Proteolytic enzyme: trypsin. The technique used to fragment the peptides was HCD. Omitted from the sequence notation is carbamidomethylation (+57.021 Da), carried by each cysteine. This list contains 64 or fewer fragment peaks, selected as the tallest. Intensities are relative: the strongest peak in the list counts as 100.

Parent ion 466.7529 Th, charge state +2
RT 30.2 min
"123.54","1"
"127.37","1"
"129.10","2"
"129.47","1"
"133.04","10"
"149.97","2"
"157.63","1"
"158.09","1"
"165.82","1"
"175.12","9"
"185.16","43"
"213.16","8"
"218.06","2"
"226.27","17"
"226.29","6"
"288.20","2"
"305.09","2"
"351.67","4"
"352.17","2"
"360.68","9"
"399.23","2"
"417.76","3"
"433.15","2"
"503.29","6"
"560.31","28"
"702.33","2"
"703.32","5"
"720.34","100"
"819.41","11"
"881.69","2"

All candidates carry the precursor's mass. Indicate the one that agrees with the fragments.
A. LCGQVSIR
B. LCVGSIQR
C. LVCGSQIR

LVCGSQIR, labeled C.

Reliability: very high, 99%
What each peak is: 175.12 y1; 288.20 y2; 503.29 y4; 560.31 y5; 720.34 y6; 360.68 y6 2+; 819.41 y7; 213.16 b2; 158.09 y1-NH3; 399.23 y3-NH3; 702.33 y6-H2O; 703.32 y6-NH3; 351.67 y6-H2O 2+; 185.16 a2; 218.06 internal-CG; 305.09 internal-CGS; 433.15 internal-CGSQ; 133.04 imm(C(cam))